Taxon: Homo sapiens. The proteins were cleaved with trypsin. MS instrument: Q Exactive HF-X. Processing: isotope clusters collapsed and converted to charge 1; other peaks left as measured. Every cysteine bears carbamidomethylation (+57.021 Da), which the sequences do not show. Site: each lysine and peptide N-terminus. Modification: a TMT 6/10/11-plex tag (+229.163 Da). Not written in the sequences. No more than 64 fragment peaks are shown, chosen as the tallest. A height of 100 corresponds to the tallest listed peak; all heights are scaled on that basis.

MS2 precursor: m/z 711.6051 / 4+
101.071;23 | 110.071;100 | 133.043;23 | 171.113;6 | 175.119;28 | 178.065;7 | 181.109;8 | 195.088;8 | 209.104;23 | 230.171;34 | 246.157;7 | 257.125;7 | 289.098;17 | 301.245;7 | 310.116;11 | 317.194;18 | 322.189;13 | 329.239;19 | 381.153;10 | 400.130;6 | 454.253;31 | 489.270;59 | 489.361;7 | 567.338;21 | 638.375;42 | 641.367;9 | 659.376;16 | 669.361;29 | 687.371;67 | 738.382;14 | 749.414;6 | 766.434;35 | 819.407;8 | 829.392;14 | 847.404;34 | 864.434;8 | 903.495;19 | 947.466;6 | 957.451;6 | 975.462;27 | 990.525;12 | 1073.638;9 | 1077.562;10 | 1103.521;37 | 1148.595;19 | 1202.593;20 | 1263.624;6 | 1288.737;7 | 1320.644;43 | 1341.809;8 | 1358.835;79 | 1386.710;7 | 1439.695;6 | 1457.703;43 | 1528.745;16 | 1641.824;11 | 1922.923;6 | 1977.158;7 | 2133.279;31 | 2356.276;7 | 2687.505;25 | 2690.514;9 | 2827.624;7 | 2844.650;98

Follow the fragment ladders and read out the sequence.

Given a precursor m/z of 711.6051 and a charge of 4+, the neutral mass equals 2842.391 Da.

Stepping through the y ions from the C-terminus, beginning from water plus a proton (19.018):
y1 175.119: +156.101 = R
y2 246.157: +71.038 = A
y3 317.194: +71.037 = A
y4 454.253: +137.059 = H
y5 567.338: +113.085 = L/I
y6 638.375: +71.037 = A
y7 766.434: +128.059 = Q
y8 903.495: +137.061 = H
y9 990.525: +87.030 = S
y10 1077.562: +87.037 = S
y11 1148.595: +71.033 = A
y12 1263.624: +115.029 = D
y13 1320.644: +57.020 = G
y14 1457.703: +137.059 = H
y15 1528.745: +71.042 = A
y16 1641.824: +113.079 = L/I
Between the last y ion and the whole peptide (MH+): 1201.57 = a gap of unknown composition

b ions: N-terminus first, starting mass one proton (1.007):
b1 329.239: +328.232 = V with the terminal +229.16
b2 489.270: +160.031 = C(+57.02)
b4 687.371: +198.101 = possibly P + T
b5 847.404: +160.033 = C(+57.02)
b6 975.462: +128.058 = Q
b7 1103.521: +128.059 = Q
b8 1202.593: +99.072 = V
b10 1386.710: +184.117 = possibly A + L/I

Sequence with mass gaps: VC[198.101 Da]CQQVLAHGDASSHQALHAAR. Each L may be isoleucine.

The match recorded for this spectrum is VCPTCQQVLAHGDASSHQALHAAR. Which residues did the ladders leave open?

198.101 Da is PT, whose residues add up to 198.100.
Peptide mass: 2842.392 Da (calculated).

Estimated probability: 0.99
Fragment ions: 175.119 [y1]; 246.157 [y2]; 317.194 [y3]; 454.253 [y4]; 567.338 [y5]; 638.375 [y6]; 766.434 [y7]; 903.495 [y8]; 990.525 [y9]; 1077.562 [y10]; 1148.595 [y11]; 1263.624 [y12]; 1320.644 [y13]; 1457.703 [y14]; 1528.745 [y15]; 1641.824 [y16]; 329.239 [b1]; 489.270 [b2]; 687.371 [b4]; 847.404 [b5]; 975.462 [b6]; 1103.521 [b7]; 1202.593 [b8]; 1386.710 [b10]; 749.414 [y7-NH3]; 1439.695 [y14-H2O]; 669.361 [b4-H2O]; 829.392 [b5-H2O]; 957.451 [b6-H2O]; 1922.923 [b16-H2O]; 301.245 [a1]; 659.376 [a4]; 819.407 [a5]; 947.466 [a6]; 181.109 [int(AH-CO)]; 195.088 [int(HG)]; 209.104 [int(AH)]; 257.125 [int(QQ)]; 289.098 [int(CQ)]; 310.116 [int(HGD)]; 322.189 [int(LAH)]; 381.153 [int(AHGD)]; 101.071 [imm(Q)]; 110.071 [imm(H)]; 133.043 [imm(C(cam))]; 230.171 [intact tag]